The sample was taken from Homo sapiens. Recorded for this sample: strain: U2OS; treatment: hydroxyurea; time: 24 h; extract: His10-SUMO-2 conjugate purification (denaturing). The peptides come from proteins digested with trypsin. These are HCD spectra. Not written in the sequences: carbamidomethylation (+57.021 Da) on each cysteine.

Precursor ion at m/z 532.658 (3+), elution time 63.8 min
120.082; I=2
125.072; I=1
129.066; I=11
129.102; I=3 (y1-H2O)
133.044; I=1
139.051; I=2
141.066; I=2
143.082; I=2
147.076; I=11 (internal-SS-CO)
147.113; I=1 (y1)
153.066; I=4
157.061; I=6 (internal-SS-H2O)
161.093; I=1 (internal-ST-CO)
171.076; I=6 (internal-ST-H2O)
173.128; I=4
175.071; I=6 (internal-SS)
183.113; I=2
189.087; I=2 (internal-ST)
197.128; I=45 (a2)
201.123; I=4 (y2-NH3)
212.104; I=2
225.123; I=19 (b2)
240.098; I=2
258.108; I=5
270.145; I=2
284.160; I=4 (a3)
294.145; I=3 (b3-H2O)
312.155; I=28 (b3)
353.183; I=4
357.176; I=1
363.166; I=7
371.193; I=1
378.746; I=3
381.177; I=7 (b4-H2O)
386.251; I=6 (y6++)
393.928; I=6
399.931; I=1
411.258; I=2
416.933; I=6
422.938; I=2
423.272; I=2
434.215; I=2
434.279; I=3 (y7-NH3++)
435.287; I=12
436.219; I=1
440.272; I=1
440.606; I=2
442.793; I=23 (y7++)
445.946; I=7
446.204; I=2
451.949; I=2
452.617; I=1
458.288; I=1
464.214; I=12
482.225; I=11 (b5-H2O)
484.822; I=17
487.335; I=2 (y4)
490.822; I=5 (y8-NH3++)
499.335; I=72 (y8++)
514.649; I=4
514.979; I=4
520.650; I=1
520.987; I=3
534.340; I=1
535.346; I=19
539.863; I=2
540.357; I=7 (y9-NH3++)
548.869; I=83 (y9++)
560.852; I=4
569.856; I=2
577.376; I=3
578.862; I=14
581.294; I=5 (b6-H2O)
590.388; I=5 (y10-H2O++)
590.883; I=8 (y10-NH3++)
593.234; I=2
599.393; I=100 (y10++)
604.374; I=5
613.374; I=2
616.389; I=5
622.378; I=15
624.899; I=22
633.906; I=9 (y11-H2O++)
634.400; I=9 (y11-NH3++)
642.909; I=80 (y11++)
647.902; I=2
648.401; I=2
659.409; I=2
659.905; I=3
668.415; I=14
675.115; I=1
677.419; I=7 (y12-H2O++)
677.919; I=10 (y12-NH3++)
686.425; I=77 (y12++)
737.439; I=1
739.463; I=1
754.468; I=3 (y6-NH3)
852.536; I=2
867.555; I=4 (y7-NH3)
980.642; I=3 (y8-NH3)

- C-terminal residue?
  K, that is, lysine.

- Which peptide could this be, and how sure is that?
  (pyro)-QLSSTVLLQRLRAK, almost certain, 99%

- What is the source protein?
  E3 SUMO-protein ligase PIAS1 (PIAS1, O75925), residues 287 to 300.